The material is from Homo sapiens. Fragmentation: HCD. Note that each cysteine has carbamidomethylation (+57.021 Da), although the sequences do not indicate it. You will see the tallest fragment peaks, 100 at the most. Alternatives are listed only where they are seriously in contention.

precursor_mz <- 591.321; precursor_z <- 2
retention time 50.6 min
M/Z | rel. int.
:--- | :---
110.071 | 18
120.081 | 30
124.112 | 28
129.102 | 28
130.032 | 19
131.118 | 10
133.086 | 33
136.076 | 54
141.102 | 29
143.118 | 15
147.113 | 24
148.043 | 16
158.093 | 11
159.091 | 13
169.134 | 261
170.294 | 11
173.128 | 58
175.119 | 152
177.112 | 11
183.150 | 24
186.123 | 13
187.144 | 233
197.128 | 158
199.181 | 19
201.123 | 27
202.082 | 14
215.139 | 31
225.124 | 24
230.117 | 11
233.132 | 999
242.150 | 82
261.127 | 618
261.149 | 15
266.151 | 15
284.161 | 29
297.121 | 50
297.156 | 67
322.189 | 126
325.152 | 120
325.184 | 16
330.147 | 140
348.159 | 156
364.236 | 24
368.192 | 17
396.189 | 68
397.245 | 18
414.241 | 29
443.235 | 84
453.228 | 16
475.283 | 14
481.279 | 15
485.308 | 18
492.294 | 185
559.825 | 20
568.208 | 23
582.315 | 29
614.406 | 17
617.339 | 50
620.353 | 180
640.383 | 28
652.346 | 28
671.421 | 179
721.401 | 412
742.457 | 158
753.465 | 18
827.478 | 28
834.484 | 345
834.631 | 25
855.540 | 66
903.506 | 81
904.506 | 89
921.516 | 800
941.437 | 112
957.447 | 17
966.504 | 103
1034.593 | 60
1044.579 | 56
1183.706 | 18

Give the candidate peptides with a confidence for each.
M(ox)LSLTQGLFR (confidence 99%)

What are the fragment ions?
a2 = 233.132 | y8 = 921.516 | b2 = 261.127 | y6 = 721.401 | y7 = 834.484 | int(LT-CO) = 187.144 | y4 = 492.294 | y5 = 620.353 | b2-CH4SO = 197.128 | b3 = 348.159 | y1 = 175.119 | b3-H2O = 330.147 | y2 = 322.189 | y8-H2O isotope = 904.506 | b4-H2O = 443.235 | y8-H2O = 903.506 | y9 = 1034.593 | int(LS-CO) = 173.128 | int(LT) = 215.139 | F immonium = 120.081 | b3-CH4SO = 284.161 | precursor-H2O++ = 582.315 | int(LS) = 201.123 | b4-CH4SO = 397.245 | y1-NH3 = 158.093

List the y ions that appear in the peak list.
y1, y2, y4, y5, y6, y7, y8 and y9.

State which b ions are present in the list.
b2 and b3.

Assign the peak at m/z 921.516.
The signal at m/z 921.516 is annotated y8: the last 8 residues (SLTQGLFR), charge 1+.

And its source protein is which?
Small ribosomal subunit protein uS5m (MRPS5, P82675), residues 342 to 351.